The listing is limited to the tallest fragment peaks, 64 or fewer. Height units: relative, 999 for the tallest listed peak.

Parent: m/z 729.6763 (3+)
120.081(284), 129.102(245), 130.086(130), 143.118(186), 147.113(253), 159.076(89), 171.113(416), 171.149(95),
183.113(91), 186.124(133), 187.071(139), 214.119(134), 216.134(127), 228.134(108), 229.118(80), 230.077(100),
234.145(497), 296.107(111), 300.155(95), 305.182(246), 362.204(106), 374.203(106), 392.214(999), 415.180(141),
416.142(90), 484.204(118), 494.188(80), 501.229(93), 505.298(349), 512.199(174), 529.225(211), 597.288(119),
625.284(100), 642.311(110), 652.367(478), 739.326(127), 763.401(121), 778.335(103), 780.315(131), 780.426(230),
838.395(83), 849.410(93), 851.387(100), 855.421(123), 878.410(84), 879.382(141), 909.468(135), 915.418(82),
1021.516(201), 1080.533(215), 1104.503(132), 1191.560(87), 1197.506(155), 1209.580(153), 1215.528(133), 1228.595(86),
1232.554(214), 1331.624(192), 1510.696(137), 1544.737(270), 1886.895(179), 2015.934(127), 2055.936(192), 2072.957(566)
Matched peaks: -
Interpretation: no peptide assigned
Neutral mass: 2186.007 Da

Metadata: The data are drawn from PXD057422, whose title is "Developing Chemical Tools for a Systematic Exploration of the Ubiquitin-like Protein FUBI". The material is from Homo sapiens. Conditions of this sample: strain: HEK293T; material: cell lysate pulldown; extract: neutravidin affinity pulldown. The sample was digested using trypsin. Data acquired on Orbitrap Exploris 480. Peaks come from MaxQuant's processed lists, in which most multiply charged fragments are given as 1+.